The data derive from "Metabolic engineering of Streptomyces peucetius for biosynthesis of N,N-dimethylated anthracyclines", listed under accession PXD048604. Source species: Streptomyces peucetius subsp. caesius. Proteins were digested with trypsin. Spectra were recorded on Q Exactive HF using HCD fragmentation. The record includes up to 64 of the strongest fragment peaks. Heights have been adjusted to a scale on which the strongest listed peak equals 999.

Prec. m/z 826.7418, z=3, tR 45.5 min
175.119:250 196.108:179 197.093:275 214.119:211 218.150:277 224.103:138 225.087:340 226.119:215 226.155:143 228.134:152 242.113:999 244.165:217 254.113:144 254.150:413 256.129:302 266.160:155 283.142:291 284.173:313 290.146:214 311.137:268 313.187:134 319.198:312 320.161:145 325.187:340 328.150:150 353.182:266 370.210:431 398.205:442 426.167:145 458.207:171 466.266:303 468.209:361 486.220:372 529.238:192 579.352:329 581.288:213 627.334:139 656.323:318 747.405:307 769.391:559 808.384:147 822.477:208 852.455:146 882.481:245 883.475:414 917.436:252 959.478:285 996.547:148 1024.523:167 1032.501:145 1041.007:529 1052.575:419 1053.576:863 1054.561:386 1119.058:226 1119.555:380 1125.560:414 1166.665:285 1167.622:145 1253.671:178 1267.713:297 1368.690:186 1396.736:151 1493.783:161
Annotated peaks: [(218.15, "y2"), (319.20, "y3"), (466.27, "y4"), (579.35, "y5"), (822.48, "y7"), (1024.52, "y9"), (1125.56, "y10"), (1253.67, "y11"), (627.33, "y11(2+)"), (1368.69, "y12"), (959.48, "y17(2+)"), (1041.01, "y18(2+)"), (1119.06, "y20(2+)"), (242.11, "b2"), (398.21, "b4"), (1032.50, "y18-NH3(2+)"), (224.10, "b2-H2O"), (214.12, "a2"), (370.21, "a4"), (254.15, "internal-PGV"), (320.16, "internal-GVY"), (426.17, "internal-YFD"), (1119.56, "y20(2+) M+1")]
Plausible peptides: {"[+57.0215]-SPGVYFDSSIDKTSDKDIFTAK": 0.60, "other": 0.40}
Observed mass: 2477.204 Da